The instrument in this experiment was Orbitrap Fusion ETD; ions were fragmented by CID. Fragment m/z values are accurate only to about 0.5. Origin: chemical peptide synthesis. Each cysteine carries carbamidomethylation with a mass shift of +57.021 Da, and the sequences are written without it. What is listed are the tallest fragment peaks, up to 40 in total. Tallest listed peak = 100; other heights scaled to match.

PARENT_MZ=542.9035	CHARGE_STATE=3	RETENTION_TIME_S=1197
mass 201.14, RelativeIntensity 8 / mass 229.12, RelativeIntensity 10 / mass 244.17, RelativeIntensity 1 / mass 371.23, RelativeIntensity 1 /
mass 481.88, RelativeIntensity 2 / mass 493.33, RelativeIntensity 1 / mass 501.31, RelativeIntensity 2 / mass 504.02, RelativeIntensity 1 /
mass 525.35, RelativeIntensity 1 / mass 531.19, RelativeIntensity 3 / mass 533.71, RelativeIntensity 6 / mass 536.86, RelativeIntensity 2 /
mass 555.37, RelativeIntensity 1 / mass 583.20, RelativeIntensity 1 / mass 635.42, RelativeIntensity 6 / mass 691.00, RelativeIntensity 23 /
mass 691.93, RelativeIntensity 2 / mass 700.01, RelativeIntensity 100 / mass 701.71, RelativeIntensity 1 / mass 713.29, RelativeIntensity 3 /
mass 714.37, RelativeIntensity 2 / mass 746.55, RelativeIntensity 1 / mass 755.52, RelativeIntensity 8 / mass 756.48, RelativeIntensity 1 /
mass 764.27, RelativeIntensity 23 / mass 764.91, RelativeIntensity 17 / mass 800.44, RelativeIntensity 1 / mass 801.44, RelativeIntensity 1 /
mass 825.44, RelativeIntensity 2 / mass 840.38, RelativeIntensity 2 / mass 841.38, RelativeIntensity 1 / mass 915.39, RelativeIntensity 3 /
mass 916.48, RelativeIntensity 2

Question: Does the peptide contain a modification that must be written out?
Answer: None.

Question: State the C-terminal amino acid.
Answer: Lysine, written K.

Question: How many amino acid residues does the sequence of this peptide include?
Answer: Residues: 13.

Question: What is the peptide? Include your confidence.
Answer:
#1 VEECFHGENQYSK [99%]

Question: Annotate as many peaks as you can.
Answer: 635.42 -> y10++, 700.01 -> y11++, 764.27 -> y12++, 229.12 -> b2, 691.00 -> y11-H2O++, 755.52 -> y12-H2O++, 201.14 -> a2

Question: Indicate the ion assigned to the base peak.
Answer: mz=700.01; ion=y11++; description=the last 11 residues (ECFHGENQYSK), charge 2+